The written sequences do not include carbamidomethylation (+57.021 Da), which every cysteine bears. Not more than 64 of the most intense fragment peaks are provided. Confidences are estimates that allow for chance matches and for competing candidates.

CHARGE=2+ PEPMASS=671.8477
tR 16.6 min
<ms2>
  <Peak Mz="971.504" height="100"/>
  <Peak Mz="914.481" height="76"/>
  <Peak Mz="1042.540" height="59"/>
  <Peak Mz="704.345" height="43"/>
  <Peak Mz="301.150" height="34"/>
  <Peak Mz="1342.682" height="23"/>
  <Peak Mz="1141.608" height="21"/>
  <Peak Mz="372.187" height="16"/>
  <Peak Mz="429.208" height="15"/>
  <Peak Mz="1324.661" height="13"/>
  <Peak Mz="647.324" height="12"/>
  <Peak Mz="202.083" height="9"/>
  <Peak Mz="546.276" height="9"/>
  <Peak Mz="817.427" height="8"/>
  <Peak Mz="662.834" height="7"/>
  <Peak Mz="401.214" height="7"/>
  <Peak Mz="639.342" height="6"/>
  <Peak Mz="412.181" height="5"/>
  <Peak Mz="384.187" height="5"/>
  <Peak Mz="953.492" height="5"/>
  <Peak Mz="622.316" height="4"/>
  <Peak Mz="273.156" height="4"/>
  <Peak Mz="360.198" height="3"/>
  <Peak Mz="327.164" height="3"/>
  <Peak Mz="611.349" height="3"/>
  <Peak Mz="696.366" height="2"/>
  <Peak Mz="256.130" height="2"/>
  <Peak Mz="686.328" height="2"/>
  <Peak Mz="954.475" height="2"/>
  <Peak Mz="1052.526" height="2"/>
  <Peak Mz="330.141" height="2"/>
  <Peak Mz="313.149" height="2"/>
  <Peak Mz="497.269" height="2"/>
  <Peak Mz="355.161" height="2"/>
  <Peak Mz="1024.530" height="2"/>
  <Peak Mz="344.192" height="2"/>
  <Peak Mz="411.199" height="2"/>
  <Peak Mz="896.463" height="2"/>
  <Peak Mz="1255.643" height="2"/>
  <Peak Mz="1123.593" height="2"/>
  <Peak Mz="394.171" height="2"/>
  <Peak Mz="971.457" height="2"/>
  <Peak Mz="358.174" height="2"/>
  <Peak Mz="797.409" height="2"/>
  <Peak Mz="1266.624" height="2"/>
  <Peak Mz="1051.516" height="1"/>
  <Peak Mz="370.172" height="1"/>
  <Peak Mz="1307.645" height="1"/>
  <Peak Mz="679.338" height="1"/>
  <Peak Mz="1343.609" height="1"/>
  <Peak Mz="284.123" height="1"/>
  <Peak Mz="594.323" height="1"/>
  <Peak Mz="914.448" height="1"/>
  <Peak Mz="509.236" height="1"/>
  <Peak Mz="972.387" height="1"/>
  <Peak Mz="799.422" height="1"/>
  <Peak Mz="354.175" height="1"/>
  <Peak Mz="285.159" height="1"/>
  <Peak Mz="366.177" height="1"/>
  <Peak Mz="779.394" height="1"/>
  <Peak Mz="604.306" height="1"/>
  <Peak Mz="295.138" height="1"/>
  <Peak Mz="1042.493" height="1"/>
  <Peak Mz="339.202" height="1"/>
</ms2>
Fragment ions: [(360.198, "y3 +NAR"), (546.276, "y4 +W"), (647.324, "y5 +T"), (704.345, "y6 +G"), (817.427, "y7 +L"), (914.481, "y8 +P"), (971.504, "y9 +G"), (1042.540, "y10 +A"), (1141.608, "y11 +V"), (1255.643, "y12 +N"), (202.083, "b2 +SN"), (301.150, "b3 +V"), (372.187, "b4 +A"), (429.208, "b5 +G"), (639.342, "b7 +PL"), (696.366, "b8 +G"), (797.409, "b9 +T"), (799.422, "y7-H2O"), (896.463, "y8-H2O"), (953.492, "y9-H2O"), (954.475, "y9-NH3"), (1024.530, "y10-H2O"), (1123.593, "y11-H2O"), (284.123, "b3-NH3"), (354.175, "b4-H2O"), (355.161, "b4-NH3"), (411.199, "b5-H2O"), (412.181, "b5-NH3"), (509.236, "b6-NH3"), (622.316, "b7-NH3"), (679.338, "b8-NH3"), (273.156, "a3"), (344.192, "a4"), (401.214, "a5"), (611.349, "a7"), (662.834, "p-H2O(2+)"), (1342.682, "p"), (339.202, "int. AGPL")]
Leading candidate: SNVAGPLGTWNAR, probability 99%
Mods: none
Monoisotopic mass: 1341.6789 Da
Source protein: Outer membrane autotransporter barrel domain protein (Amuc_0687, B2UPY9)
Residues: 982-994
Precursor neutral mass: 1341.681 Da
Order not shown by the fragments: N11-R13

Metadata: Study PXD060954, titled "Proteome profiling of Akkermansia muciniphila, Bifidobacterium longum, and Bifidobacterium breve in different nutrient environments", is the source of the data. The sample derives from Akkermansia muciniphila ATCC BAA-835. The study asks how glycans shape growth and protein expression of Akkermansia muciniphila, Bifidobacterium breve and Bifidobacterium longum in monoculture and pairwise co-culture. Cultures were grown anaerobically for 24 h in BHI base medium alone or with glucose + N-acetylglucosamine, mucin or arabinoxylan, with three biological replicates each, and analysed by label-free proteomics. Conditions of this sample: strain: ATCC BAA-835; treatment: monoculture; medium: BHI base medium; material: cell pellet; time: 24 h. Proteins were proteolysed with trypsin. The measurements were made on timsTOF Pro.